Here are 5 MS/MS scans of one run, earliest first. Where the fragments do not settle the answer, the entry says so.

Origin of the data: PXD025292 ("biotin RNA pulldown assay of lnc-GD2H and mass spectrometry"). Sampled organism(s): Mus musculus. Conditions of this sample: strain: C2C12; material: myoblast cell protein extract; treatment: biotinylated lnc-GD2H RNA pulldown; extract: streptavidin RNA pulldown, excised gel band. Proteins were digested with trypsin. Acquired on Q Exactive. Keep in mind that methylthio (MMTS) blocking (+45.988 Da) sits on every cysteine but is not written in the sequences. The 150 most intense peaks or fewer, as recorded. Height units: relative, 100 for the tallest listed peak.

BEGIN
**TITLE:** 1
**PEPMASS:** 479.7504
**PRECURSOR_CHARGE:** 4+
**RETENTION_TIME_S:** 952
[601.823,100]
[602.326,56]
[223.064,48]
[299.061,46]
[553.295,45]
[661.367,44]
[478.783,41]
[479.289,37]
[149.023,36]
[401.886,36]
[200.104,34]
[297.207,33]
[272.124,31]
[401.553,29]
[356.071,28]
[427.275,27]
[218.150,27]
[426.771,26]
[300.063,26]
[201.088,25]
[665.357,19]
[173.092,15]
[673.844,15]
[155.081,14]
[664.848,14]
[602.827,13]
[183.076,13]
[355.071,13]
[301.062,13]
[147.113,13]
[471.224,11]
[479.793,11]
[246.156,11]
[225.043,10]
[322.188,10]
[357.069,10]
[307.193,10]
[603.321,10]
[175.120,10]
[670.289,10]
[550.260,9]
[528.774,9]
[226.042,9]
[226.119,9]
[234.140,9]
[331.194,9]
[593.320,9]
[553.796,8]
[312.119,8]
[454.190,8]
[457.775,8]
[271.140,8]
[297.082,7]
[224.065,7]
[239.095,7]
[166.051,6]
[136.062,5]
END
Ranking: {"AQAEAVGSPGTSAKDKAEAK": "probable, 90%"}
Error: +4.1 ppm
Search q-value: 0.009
Peak annotations:
  147.113 y1
  183.076 b2-17
  200.104 b2
  218.150 y2
  271.140 b3
  272.124 internal-AEA
  401.553 y12^3
  401.886 y12^3 13C
  454.190 b5-17
  471.224 b5
  553.295 y11^2
  553.796 y11^2 13C
  601.823 y12^2
  602.326 y12^2 13C
  602.827 y12^2 13C2
  664.848 y14-18^2
  673.844 y14^2

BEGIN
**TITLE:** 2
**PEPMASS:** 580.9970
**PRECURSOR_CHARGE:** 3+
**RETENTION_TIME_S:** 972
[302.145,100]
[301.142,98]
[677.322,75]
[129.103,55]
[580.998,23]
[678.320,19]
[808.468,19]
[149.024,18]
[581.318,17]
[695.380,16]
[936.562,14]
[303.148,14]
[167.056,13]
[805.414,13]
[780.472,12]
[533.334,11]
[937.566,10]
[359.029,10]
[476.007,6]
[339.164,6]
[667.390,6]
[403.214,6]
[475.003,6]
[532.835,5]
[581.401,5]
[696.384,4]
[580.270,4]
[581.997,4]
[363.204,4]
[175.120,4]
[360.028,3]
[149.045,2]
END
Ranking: {"ARPSPSVIKKPSGSSSR": "probable, 90%"}
Error: +2.8 ppm
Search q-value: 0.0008
Peak annotations:
  175.120 y1
  339.164 y7^2
  403.214 y8^2
  532.835 b10^2
  580.998 p^3
  667.390 a7
  677.322 y7
  678.320 y7 13C
  695.380 b7
  696.384 b7 13C
  780.472 a8
  805.414 y8
  808.468 b8
  936.562 b9
  937.566 b9 13C

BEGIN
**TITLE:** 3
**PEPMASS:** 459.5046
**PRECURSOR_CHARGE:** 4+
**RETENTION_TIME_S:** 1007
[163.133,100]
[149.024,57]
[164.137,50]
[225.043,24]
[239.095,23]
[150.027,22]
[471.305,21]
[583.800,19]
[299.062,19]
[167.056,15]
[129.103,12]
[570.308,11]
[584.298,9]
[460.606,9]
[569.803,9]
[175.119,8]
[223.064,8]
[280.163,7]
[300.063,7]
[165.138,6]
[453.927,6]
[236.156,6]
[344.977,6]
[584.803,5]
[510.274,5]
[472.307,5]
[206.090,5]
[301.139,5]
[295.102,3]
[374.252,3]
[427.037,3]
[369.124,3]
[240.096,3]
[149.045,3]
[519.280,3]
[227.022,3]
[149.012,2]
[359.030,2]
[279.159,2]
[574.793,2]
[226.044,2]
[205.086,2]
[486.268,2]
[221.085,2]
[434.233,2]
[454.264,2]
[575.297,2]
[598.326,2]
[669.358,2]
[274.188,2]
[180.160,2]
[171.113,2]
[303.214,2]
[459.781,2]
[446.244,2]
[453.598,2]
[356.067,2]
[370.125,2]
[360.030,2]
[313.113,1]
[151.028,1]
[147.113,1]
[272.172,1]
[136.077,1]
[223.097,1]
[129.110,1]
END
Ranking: {"EAIREGRPQEPTPAKR": "probable, 90%"}
Error: +4.5 ppm
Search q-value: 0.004
Peak annotations:
  175.119 y1
  236.156 y4^2
  303.214 y2
  374.252 y3
  446.244 b8-18^2
  471.305 y4
  472.307 y4 13C
  510.274 b9-18^2
  519.280 b9^2
  574.793 b10-18^2
  575.297 b10-18^2 13C
  583.800 b10^2
  584.298 b10^2 13C
  584.803 b10^2 13C2

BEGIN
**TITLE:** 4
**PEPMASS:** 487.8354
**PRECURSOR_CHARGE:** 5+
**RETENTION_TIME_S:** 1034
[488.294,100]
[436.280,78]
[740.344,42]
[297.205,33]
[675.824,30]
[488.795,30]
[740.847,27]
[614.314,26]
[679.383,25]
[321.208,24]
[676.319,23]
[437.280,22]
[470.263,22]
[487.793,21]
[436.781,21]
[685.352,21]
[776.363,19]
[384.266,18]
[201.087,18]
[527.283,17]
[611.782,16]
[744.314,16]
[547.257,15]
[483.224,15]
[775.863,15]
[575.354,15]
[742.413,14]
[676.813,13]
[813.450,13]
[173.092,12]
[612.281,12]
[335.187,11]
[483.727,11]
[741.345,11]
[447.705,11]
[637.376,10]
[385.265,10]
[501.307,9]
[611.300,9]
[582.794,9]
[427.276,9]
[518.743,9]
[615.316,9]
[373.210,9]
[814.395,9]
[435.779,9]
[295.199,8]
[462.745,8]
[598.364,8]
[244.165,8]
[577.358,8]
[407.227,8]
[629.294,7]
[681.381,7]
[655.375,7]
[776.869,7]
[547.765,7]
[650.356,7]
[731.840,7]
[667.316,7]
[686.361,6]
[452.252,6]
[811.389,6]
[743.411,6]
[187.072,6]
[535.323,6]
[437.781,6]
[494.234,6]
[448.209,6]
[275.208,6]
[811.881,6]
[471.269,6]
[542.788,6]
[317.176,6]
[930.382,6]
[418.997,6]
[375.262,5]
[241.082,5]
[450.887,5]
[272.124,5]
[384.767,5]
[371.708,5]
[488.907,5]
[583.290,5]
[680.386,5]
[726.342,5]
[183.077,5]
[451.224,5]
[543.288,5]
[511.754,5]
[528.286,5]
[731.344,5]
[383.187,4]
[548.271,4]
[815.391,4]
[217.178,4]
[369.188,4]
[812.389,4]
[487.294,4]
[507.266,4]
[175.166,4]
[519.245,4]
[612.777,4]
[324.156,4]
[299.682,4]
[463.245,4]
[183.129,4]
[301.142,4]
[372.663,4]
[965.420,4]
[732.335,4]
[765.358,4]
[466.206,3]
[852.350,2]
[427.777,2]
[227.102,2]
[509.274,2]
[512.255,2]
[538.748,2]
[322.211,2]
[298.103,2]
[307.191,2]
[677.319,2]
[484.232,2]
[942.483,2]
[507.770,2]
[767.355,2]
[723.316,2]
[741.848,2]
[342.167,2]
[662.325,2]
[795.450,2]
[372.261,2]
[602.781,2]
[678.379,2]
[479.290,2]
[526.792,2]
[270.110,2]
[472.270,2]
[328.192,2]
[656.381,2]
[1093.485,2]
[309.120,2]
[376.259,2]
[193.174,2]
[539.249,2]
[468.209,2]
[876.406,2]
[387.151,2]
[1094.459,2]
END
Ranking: {"KNQEAGHEAAGEEAAEASGPPEKK": "favoured, 75%", "KKNQEAGHEAAGEEAAEASGPPEK": "outside chance, 25%"}
Peak annotations (first sequence):
  272.124 internal-EAA
  275.208 y2
  299.682 y5^2
  324.156 internal-PPE
  328.192 y6^2
  371.708 y7^2
  383.187 b7^2
  387.151 internal-AGEE
  407.227 y8^2
  447.705 b8^2
  448.209 b8^2 13C
  452.252 internal-PPEK
  462.745 y9-18^2
  463.245 y9-18^2 13C
  483.224 b9^2
  483.727 b9^2 13C
  484.232 b9^2 13C2
  501.307 y4
  507.266 y10^2
  507.770 y10^2 13C
  518.743 b10^2
  519.245 b10^2 13C
  538.748 b11-17^2
  539.249 b11-17^2 13C
  542.788 y11^2
  543.288 y11^2 13C
  547.257 b11^2
  598.364 y5
  602.781 b12-18^2
  611.782 b12^2
  612.281 b12^2 13C
  612.777 b12^2 13C2
  637.376 y6-18
  655.375 y6
  656.381 y6 13C
  742.413 y7
  743.411 y7 13C
  765.358 b7
  795.450 y8-18
  812.389 p^3
  813.450 y8
  876.406 b8-18
  942.483 y9
  1093.485 b11

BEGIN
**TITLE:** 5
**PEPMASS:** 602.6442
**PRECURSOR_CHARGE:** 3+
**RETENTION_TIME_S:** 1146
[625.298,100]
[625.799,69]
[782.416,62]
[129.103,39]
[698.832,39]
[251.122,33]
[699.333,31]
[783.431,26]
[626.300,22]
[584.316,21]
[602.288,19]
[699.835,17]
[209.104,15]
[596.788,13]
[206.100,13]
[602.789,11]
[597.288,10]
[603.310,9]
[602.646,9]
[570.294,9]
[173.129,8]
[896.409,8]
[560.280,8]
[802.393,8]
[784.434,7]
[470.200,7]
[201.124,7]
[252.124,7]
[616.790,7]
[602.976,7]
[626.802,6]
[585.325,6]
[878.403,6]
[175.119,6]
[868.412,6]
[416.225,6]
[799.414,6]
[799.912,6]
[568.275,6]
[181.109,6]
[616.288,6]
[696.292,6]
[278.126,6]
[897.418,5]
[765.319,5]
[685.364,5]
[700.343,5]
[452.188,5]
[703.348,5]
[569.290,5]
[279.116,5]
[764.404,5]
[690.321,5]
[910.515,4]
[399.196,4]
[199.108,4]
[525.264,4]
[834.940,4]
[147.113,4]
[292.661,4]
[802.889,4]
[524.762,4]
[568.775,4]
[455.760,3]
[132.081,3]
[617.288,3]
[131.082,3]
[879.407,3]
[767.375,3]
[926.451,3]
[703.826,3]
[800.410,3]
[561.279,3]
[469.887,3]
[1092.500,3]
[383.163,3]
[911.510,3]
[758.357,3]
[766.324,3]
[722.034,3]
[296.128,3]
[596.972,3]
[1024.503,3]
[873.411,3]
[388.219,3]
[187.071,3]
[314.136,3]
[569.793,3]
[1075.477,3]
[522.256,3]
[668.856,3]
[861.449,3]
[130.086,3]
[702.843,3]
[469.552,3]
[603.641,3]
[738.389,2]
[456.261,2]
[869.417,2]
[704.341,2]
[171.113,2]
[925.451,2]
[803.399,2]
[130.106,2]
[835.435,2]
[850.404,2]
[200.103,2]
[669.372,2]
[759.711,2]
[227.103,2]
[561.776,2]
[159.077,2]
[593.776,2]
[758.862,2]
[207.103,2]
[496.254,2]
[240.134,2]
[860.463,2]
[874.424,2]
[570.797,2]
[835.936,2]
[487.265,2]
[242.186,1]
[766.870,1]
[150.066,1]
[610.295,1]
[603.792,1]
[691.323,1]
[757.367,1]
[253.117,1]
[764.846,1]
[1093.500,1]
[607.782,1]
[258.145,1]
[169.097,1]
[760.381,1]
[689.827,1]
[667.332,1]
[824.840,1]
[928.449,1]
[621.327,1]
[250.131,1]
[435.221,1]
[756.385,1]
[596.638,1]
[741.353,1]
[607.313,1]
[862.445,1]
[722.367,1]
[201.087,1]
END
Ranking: {"HASSSPESLKPTPAPGSR": "secure, 99%"}
Error: +2.2 ppm
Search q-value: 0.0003
Peak annotations:
  175.119 y1
  181.109 a2
  200.103 y4-17^2
  209.104 b2
  278.126 b3-18
  292.661 y6^2
  314.136 internal-SPE
  383.163 b4
  399.196 y4-17
  416.225 y4
  452.188 b5-18
  455.760 y9^2
  456.261 y9^2 13C
  470.200 b5
  487.265 y5
  584.316 y6
  585.325 y6 13C
  596.638 p-18^3
  596.972 p-17^3
  602.646 p^3
  602.976 p^3 13C
  603.310 p^3 13C2
  603.641 p^3 13C3
  668.856 y13^2
  685.364 y7
  696.292 b7
  764.404 y8-18
  765.319 b8-18
  766.324 b8-18 13C
  782.416 y8
  799.414 y16^2
  799.912 y16^2 13C
  800.410 y16^2 13C2
  834.940 y17^2
  835.435 y17^2 13C
  835.936 y17^2 13C2
  868.412 a9
  869.417 a9 13C
  878.403 b9-18
  879.407 b9-18 13C
  896.409 b9
  897.418 b9 13C
  910.515 y9
  1024.503 b10